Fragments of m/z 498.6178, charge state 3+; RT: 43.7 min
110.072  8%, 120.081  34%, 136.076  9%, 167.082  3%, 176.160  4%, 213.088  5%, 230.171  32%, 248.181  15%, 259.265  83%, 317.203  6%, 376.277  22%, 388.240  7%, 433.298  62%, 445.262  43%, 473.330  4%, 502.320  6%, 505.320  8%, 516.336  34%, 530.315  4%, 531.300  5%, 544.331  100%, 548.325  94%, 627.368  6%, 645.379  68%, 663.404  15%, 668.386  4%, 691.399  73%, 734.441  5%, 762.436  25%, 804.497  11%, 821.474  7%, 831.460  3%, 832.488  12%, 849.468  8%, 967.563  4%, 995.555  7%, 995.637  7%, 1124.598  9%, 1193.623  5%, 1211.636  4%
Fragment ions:
* 120.081 = immonium F
* 213.088 = int. PN[+0.9840]
* 230.171 = tag ion
* 317.203 = b_1
* 376.277 = y_1
* 388.240 = b_2
* 433.298 = y_2
* 445.262 = b_3
* 516.336 = a_4
* 530.315 = y_3-H2O
* 531.300 = y_3-NH3
* 544.331 = b_4
* 548.325 = y_3
* 627.368 = y_4-H2O
* 645.379 = y_4
* 663.404 = a_5
* 691.399 = b_5
* 734.441 = a_6
* 762.436 = b_6
* 821.474 = a_7
* 831.460 = b_7-H2O
* 849.468 = b_7
Potential peptides:
#1 [+229.1629]-SAGVFASPN[+0.9840]GK[+229.1629] 99%
Modifications: a TMT 6/10/11-plex tag on the N-terminus, deamidation on N9 and a TMT 6/10/11-plex tag on K11; Formula: C61[13C]8H110N14[15N]2O20; Monoisotopic mass: 1492.8291 Da; Error: +1.6 ppm; Explained intensity: 76%; Backbone bonds with an ion: 10 of 10; From protein: Protein-arginine-phosphatase (ywlE, P39155); Position in protein: 36-46; Organism: Bacillus subtilis

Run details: The biological source of the sample is Bacillus subtilis PY79. Conditions of this sample: strain: PY79; material: mature spores; extract: high pH reversed-phase peptide fraction; fraction: 5. Protein cleavage by trypsin. Analysis was carried out on Orbitrap Fusion.